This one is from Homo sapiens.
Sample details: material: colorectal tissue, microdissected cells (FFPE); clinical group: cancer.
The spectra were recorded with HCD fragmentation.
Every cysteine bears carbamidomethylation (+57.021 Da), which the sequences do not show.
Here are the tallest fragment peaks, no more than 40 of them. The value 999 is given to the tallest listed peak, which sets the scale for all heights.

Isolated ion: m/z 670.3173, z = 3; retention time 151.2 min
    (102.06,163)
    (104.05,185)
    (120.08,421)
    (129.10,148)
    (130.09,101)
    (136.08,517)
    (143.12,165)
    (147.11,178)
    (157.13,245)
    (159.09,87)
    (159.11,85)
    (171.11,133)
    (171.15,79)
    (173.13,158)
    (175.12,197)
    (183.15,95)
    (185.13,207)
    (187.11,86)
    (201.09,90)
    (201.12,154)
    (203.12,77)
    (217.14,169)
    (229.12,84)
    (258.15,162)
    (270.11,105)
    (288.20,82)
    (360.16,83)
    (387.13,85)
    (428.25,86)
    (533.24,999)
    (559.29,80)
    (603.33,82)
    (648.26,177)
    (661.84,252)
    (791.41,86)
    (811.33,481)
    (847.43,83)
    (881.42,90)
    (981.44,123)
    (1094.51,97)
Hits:
#1 LASGIVMPDGSGIYDPCEK (prob. 90%)
PTMs: only the fixed ones
Molecular formula: C86H137N21O30S2
Calculated mass: 2007.9282 Da
Precursor error: +0.9 ppm
Intensity explained: 57%
Cleavages seen: 5 of 18
Protein: Interleukin enhancer-binding factor 3 (ILF3, Q12906)
Residues: 279-297
Organism: Homo sapiens
Measured neutral mass: 2007.930 Da
Ion assignments: 102.06 (immonium E); 104.05 (immonium M); 129.10 (y1-H2O); 130.09 (y1-NH3); 136.08 (immonium Y); 143.12 (GI-CO internal); 147.11 (y1); 157.13 (a2); 171.11 (GI internal); 185.13 (b2); 258.15 (y2-H2O); 270.11 (PDG internal); 387.13 (PCE internal); 533.24 (y4); 811.33 (y6); 981.44 (y8)